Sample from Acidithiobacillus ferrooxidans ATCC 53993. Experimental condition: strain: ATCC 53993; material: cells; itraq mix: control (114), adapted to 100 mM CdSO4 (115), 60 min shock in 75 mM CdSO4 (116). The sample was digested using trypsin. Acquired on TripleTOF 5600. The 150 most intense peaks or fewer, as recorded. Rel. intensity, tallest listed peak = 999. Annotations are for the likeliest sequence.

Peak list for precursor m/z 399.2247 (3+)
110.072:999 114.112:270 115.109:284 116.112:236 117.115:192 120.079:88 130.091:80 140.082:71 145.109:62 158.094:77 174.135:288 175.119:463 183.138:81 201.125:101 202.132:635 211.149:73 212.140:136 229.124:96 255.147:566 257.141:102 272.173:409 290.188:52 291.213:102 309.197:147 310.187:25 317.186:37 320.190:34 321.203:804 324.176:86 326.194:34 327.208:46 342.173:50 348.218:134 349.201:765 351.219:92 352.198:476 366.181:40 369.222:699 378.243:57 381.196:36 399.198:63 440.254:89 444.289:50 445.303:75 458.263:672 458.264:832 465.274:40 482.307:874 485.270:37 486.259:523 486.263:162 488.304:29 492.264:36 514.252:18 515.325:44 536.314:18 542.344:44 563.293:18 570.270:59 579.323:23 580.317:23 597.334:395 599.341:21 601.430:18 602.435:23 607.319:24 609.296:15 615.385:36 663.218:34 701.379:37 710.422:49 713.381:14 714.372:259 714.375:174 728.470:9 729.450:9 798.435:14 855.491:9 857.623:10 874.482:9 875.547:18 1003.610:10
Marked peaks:
- 110.072: imm H
- 114.112: tag reporter
- 115.109: tag reporter
- 116.112: tag reporter
- 117.115: tag reporter
- 120.079: imm F
- 145.109: tag ion
- 158.094: y_1-NH3
- 174.135: a_1
- 175.119: y_1
- 202.132: b_1
- 255.147: y_2-NH3
- 272.173: y_2
- 321.203: a_2
- 349.201: b_2
- 352.198: y_3-NH3
- 366.181: int HLD
- 369.222: y_3
- 458.263: a_3
- 482.307: y_4
- 486.259: b_3
- 579.323: y_5-H2O
- 580.317: y_5-NH3
- 597.334: y_5
- 599.341: b_4
- 710.422: y_6
- 714.372: b_5
Candidate peptides:
  [iTRAQ4plex]-GFHLDLPPR (secure)
PTMs: an iTRAQ 4-plex tag on the N-terminus
Calculated monoisotopic mass: 1194.6631 Da
Intensity explained: 73%
Observed mass: 1194.652 Da
Order not fixed by the main ion series: none